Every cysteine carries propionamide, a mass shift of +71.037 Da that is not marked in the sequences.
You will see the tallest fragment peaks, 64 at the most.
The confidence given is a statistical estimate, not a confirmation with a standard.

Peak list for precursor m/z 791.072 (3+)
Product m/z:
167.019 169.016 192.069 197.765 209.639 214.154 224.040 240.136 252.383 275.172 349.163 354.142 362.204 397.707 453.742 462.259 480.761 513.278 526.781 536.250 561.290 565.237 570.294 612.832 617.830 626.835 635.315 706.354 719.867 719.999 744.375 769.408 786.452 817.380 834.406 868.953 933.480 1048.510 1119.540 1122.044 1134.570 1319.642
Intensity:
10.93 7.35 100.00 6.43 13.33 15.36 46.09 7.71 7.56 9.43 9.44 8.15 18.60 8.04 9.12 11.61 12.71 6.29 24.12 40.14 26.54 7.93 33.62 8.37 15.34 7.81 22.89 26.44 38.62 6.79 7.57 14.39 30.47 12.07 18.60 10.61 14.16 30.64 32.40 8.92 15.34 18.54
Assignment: KPVNTFVHESLADVQAVCSQK, probability 99%
Mods: only the fixed ones | Matched intensity: 62% | Cleavages seen: 14 of 20 | Protein's organism: Bos taurus | Measured neutral mass: 2370.194 Da
Annotation: y2 275.172, y3 362.204, y4 536.250, y5 635.315, y6 706.354, y7 834.406, y8 933.480, y9 1048.510, y10 1119.540, y12 1319.642, y20++ 1122.044, b7 786.452, b8++ 462.259, b9++ 526.781, b10++ 570.294, b11++ 626.835, b13++ 719.867, b14++ 769.408, b16++ 868.953, y7-NH3 817.380, b8-NH3++ 453.742, b10-H2O++ 561.290, b11-H2O++ 617.830, internal-HES 354.142

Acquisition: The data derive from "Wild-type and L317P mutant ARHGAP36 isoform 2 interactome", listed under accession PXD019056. Organism: Mus musculus. Recorded for this sample: strain: NIH-3T3; material: fibroblast cells; treatment: retroviral transduction of ARHGAP36-LAP; time: 24 hours after transduction; medium: DMEM with 10% calf serum; extract: LAP tandem affinity purification (anti-GFP and S-protein beads), on-bead digest. Enzymatic digestion was performed using trypsin.